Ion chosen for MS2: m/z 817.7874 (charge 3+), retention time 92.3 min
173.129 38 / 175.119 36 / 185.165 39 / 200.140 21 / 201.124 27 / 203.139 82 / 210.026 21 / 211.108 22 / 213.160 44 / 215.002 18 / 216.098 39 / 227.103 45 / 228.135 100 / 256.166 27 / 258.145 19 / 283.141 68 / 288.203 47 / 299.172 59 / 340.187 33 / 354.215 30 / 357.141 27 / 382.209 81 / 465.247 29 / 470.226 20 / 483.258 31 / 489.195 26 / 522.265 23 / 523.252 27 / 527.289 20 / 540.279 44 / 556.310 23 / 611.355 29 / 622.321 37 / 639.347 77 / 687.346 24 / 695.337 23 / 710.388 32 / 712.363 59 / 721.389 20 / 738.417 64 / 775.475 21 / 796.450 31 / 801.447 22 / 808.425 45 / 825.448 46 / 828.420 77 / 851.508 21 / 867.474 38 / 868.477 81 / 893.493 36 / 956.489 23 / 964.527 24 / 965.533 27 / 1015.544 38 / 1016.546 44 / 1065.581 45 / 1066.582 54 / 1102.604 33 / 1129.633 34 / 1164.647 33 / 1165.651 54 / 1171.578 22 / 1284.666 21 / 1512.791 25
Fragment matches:
m/z 203.139: y2 +IA
m/z 228.135: b2 +VQ
m/z 299.172: b3 +A
m/z 527.289: b5 +LD
m/z 712.363: b7 +NA
m/z 825.448: b8 +L
m/z 956.489: b9 +M
m/z 1171.578: b11 +SQ
m/z 1284.666: b12 +L
m/z 211.108: b2-NH3
m/z 695.337: b7-NH3
m/z 808.425: b8-NH3
m/z 200.140: a2
m/z 256.166: int GVV
m/z 258.145: int VTG
m/z 283.141: int PAN
m/z 382.209: int PANV
m/z 483.258: int PANVT
m/z 540.279: int PANVTG
Top hit: VQALDNALMSQLNIPANVTGVVIA
Certainty: 0.90
PTMs: none
Molecular formula: C107H183N29O34S
Share of listed intensity explained: 34%
From protein: Protease Do (degP, A0A0S4KWP4)
Protein's organism: Candidatus Nitrospira
Observed mass: 2450.340 Da
Specificity: one end was not made by the enzyme

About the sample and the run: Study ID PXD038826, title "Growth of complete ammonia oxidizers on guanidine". Derived from Candidatus Nitrospira inopinata. Enzyme used for proteolysis: trypsin. Peptides were fragmented with HCD and the spectra were recorded on Q Exactive HF.